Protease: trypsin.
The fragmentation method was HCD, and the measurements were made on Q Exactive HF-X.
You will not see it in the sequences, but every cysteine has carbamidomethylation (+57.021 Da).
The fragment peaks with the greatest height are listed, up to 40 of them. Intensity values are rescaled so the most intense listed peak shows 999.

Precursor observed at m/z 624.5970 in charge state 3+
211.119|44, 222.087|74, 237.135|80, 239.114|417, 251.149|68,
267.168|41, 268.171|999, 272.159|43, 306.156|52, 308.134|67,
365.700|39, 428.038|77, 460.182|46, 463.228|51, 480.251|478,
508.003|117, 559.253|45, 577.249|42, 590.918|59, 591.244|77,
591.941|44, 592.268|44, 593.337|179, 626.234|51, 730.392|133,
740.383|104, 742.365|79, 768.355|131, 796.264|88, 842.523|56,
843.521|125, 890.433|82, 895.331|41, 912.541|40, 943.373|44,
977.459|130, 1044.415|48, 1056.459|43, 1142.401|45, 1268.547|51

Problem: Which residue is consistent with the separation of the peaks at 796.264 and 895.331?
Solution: The gap amounts to 99.067; the matching residue is valine (V) at residue mass 99.068.

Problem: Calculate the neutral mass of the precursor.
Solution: The neutral mass is 1870.769 Da, from (m/z − 1.00728) × 3.

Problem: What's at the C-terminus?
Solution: R = arginine.

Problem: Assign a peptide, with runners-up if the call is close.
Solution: THS[Phospho]FENVSCHLPDSR[Label:13C(6)], probable

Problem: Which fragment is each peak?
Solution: {"a(2)": 211.119, "b(2)": 239.114, "y(2)-NH3": 251.149, "y(2)": 268.171, "b(3)-H3PO4": 308.134, "y(6)++": 365.700, "y(4)-NH3": 463.228, "y(4)": 480.251, "y(14)+++": 590.918, "b(10)-H3PO4++": 591.244, "parent-H3PO4+++": 591.941, "y(5)": 593.337, "y(6)": 730.392, "y(13)-H3PO4++": 768.355, "b(6)": 796.264, "y(7)": 890.433, "b(7)": 895.331, "y(8)": 977.459, "b(9)-H3PO4": 1044.415, "b(9)": 1142.401}